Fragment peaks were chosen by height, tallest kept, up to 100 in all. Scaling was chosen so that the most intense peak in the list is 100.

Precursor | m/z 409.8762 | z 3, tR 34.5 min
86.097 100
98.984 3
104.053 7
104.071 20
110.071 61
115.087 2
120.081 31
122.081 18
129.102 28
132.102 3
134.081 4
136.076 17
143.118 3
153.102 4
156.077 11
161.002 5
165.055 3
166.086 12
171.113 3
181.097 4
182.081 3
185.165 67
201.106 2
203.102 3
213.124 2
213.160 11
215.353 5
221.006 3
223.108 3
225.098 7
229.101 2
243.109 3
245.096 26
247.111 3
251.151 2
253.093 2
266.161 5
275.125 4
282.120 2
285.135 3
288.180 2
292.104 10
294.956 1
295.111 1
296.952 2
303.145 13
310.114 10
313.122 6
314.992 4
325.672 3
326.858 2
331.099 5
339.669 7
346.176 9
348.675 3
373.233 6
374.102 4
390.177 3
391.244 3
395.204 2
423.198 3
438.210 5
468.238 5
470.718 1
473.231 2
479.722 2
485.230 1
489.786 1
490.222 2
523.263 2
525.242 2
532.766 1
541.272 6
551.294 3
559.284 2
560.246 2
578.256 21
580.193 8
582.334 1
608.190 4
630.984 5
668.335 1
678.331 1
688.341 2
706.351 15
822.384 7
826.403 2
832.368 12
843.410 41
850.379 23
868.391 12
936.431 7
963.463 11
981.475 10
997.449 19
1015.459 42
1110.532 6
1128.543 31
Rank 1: VIGDHKSTSHF
Assignment confidence: confident
Also possible: none in contention
Modifications: none
Formula: C54H82N16O17
Monoisotopic mass: 1226.6044 Da
Precursor mass error: +1.9 ppm
Share of listed intensity explained: 57%
Backbone bonds with an ion: 9 of 10
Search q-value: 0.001
From protein: Small acidic protein (SMAP, O00193)
Residues: 57-67
Species: Homo sapiens
Neutral mass: 1226.607 Da
Residues the ladder does not order: S7-T8
Labelled peaks:
166.086: y1
303.145: y2
390.177: y3
578.256: y5
706.351: y6
843.410: y7
479.722: y8^2
1015.459: y9
1128.543: y10
213.160: b2
285.135: y2-H2O
560.246: y5-H2O
688.341: y6-H2O
470.718: y8-H2O^2
997.449: y9-H2O
1110.532: y10-H2O
185.165: a2
143.118: internal IG-CO
171.113: internal IG
225.098: internal SH
253.093: internal DH
266.161: internal HK
310.114: internal GDH
423.198: internal IGDH
438.210: internal GDHK
86.097: immonium L/I
110.071: immonium H
120.081: immonium F

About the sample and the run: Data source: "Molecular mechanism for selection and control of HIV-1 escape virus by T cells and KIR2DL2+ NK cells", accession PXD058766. Species listed for the study: Homo sapiens and Human immunodeficiency virus 1. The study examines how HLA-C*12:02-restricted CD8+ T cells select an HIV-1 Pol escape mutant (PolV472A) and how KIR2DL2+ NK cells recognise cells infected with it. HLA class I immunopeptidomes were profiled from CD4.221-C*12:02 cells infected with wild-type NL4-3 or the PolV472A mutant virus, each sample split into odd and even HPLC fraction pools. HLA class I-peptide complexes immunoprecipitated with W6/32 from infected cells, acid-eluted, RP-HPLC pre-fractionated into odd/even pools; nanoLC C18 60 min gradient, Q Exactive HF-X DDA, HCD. Protease: none.